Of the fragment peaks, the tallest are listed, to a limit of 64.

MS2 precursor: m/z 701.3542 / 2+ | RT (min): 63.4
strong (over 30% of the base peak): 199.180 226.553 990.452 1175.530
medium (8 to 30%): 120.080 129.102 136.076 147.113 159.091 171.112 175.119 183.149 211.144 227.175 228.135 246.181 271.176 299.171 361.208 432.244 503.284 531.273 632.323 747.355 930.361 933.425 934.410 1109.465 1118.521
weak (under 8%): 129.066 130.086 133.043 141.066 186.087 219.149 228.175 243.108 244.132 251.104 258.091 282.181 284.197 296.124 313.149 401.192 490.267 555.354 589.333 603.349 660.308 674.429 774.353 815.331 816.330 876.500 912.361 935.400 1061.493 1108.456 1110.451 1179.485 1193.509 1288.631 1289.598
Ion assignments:
mz,ion
129.066,internal-GA
129.102,y1-18
130.086,y1-17
147.113,y1
159.091,immonium W
171.112,internal-LG
186.087,internal-GGA
199.180,a2
227.175,b2
228.135,internal-LGG
243.108,internal-GGAG
246.181,y2
284.197,b3
299.171,internal-LGGA
361.208,y3
432.244,y4
503.284,y5
632.323,y6
747.355,y7
933.425,y8
990.452,y9
1061.493,y10
1118.521,y11
1175.530,y12
Best candidate: LLGGAGWDEAADVK, probability 99%
Calculated monoisotopic mass: 1400.6936 Da | Precursor error: +0.2 ppm | Intensity explained: 58% | Bonds covered: 12 of 13 | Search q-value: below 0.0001 | Source protein: Fibronectin type-III domain-containing protein (Ferpe_1845, H9UEF3) | Location: 797-810 | Observed mass: 1400.694 Da | Order not shown by the fragments: none

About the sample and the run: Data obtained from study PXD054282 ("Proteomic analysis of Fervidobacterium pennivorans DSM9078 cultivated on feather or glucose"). Source organism: Fervidobacterium pennivorans DSM 9078. Sample conditions: strain: DSM 9078; genome: CP003260. Digestion enzyme: trypsin. The experiment used Orbitrap Exploris 480 as its mass spectrometer.